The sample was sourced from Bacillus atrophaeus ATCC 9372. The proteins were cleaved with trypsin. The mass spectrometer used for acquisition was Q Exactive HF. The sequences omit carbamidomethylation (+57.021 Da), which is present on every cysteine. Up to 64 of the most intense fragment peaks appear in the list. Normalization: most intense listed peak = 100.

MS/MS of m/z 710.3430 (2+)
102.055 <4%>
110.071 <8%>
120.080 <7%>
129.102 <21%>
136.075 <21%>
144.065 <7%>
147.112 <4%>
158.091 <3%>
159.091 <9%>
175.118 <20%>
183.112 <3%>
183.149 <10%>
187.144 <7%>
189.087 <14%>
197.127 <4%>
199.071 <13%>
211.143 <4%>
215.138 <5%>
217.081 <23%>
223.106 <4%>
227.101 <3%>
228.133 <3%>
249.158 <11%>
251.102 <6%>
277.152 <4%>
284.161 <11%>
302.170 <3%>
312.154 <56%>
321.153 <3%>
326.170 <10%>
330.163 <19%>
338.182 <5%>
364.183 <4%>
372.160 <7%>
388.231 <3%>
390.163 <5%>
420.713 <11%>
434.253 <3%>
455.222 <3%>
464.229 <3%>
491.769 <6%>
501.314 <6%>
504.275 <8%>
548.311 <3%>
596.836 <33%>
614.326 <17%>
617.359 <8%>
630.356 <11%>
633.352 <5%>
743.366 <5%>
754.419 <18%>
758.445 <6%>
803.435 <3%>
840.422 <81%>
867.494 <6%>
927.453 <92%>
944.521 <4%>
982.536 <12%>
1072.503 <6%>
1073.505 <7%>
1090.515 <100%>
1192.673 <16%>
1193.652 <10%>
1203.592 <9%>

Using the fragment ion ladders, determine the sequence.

Neutral mass 1418.671 Da (precursor m/z 710.3430, 2+).

y fragments, read from the C-terminus, starting with one water and one proton (19.018):
y1 175.118: +156.100 = R
y2 338.182: +163.064 = Y
y4 614.326: +276.144 = maybe L/I + Y; order not shown
y5 743.366: +129.040 = E
y6 840.422: +97.056 = P
y7 927.453: +87.031 = S
y8 1090.515: +163.062 = Y
y9 1203.592: +113.077 = L/I
From the end of the y ladder to the whole peptide (MH+): 216.09 = maybe D + T, or E + S; order not shown

b series (read from the N-terminus; start 1.007, a proton):
b2 217.081: +216.074 = maybe D + T, or E + S; order not shown
b3 330.163: +113.082 = L/I

From these steps alone: [gap 216.074]LYSPE[gap 276.144]YR. I and L are not distinguished.

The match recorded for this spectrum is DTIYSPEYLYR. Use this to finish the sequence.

216.074 = DT (calculated 216.075)
276.144 = YL (calculated 276.147)
The whole peptide comes to 1418.672 Da, against 1418.671 measured.

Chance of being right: 0.99
Annotation:
y8	1090.515
y7	927.453
y6	840.422
b3-H2O	312.154
b2	217.081
Y immonium	136.075
y1	175.118
b3	330.163
y4	614.326
a2	189.087
b2-H2O	199.071
internal-IY-CO	249.158
y6 2+	420.713
y9	1203.592
y8-H2O isotope	1073.505
internal-TI-CO	187.144
internal-YS	251.102
y8-H2O	1072.503
y5	743.366
internal-TI	215.138
y2	338.182
internal-PEY	390.163
internal-IY	277.152
internal-YS-CO	223.106
internal-TI-H2O	197.127
internal-IYS	364.183
E immonium	102.055
internal-PE	227.101
y7-H2O 2+	455.222
y7 2+	464.229
y2-NH3	321.153
a3	302.170
y1-NH3	158.091
Another precursor seems to contribute: AGVPIDIHLTLDR (2+, m/z 710.40): b3 228.133, y4 504.275, y5 617.359, y6 754.419, b8 803.435